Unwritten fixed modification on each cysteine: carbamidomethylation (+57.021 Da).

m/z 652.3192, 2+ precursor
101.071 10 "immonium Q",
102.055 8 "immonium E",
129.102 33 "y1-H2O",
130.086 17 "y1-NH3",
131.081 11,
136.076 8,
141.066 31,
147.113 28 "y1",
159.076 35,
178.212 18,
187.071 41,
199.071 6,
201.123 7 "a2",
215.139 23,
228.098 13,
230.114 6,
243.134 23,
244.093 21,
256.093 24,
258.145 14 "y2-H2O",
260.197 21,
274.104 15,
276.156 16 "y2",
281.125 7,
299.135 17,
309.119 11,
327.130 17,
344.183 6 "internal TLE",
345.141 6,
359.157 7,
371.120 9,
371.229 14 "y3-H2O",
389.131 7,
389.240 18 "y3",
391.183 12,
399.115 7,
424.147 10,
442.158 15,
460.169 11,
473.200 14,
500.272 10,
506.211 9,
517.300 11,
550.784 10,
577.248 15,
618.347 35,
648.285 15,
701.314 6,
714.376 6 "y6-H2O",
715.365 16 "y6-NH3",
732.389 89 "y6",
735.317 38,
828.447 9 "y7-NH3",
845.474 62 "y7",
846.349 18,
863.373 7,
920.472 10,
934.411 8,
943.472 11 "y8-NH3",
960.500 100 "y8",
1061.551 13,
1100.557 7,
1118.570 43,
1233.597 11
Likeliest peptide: DLN[Deamidated]DIQNTLEK (confidence 0.95)
Molecular formula: C54H90N14O23
Share of listed intensity explained: 40%
Backbone bonds with an ion: 6 of 10
Neutral mass: 1302.624 Da

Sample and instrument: Sample from Borreliella burgdorferi. Sample details: run type: fraction series; strain: B31-5A4; extract: total proteome, high pH reversed-phase fractionation; fraction: fraction 6.